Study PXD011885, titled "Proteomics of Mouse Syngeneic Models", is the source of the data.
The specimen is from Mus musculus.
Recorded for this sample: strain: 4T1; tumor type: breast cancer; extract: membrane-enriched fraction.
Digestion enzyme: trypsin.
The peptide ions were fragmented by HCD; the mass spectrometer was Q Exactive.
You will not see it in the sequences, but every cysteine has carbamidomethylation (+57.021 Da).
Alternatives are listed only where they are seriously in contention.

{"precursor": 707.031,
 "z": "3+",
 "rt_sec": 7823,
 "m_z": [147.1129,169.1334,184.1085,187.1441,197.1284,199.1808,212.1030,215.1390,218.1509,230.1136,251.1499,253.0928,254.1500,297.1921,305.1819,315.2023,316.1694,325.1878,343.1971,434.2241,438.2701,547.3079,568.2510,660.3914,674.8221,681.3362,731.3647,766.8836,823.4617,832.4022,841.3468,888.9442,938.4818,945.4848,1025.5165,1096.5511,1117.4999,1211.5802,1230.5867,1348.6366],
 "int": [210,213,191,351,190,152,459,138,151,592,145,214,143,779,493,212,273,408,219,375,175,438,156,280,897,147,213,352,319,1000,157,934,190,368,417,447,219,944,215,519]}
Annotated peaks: 147.1129 (y1) | 218.1509 (y2) | 305.1819 (y3) | 434.2241 (y4) | 547.3079 (y5) | 660.3914 (y6) | 823.4617 (y7) | 938.4818 (y8) | 1025.5165 (y9) | 1096.5511 (y10) | 1211.5802 (y11) | 1348.6366 (y12) | 674.8221 (y12²⁺) | 731.3647 (y13²⁺) | 766.8836 (y14²⁺) | 832.4022 (y15²⁺) | 888.9442 (y16²⁺) | 945.4848 (y17²⁺) | 230.1136 (b3) | 343.1971 (b4) | 212.1030 (b3-H2O) | 325.1878 (b4-H2O) | 438.2701 (b5-H2O) | 315.2023 (a4) | 187.1441 (internal TL-CO) | 197.1284 (internal TL-H2O) | 215.1390 (internal TL) | 251.1499 (internal LH) | 253.0928 (internal HD) | 316.1694 (internal IMA)
Best hit: AGTLIMALHDASDYLLESAK (confident, 99%)
Elemental formula: C93H151N23O31S; Calculated mass: 2118.0667 Da; Bonds covered: 17 of 19; Taxon: Mus musculus; Neutral mass: 2118.071 Da; Order not shown by the fragments: A1-T3